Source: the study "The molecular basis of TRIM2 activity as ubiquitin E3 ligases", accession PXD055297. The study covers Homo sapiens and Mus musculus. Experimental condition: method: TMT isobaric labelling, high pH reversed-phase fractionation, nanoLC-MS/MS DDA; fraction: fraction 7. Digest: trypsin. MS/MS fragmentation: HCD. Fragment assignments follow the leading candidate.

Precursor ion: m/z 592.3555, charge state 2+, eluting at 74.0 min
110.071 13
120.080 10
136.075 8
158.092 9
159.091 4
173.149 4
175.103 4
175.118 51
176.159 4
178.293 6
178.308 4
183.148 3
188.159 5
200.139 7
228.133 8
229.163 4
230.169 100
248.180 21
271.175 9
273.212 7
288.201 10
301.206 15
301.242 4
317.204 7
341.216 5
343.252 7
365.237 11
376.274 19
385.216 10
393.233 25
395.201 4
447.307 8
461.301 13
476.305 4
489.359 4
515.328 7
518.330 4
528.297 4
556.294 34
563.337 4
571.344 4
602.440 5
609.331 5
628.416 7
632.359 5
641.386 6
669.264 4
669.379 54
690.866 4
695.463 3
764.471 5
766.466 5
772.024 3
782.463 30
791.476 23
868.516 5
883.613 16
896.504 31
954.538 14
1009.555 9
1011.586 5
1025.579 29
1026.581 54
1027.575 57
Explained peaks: 175.118 [y1 +R], 288.201 [y2 +I], 515.328 [y4 +LN], 628.416 [y5 +L], 791.476 [y6 +Y], 393.233 [b1 +(tmt)-Y], 556.294 [b2 +Y], 669.379 [b3 +L], 782.463 [b4 +L], 896.504 [b5 +N], 158.092 [y1-NH3], 271.175 [y2-NH3], 385.216 [y3-NH3], 365.237 [a1], 528.297 [a2], 641.386 [a3], 341.216 [int LLN], 136.075 [immonium Y], 230.169 [whole tag]
Potential peptides:
  (tmt)-YYLLNIR (almost certain)
Modified residues: a TMT 6/10/11-plex tag on the N-terminus
Molecular formula: C54[13C]4H91N12[15N]O13
Theoretical neutral mass: 1182.6964 Da
Mass error: +0.1 ppm
Matched intensity: 50%
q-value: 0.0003
Protein: Protein wntless homolog (Wls, Q6DID7)
Protein positions: 194-200
Protein's organism: Mus musculus
Neutral mass: 1182.696 Da
Residues whose order the peaks leave open: none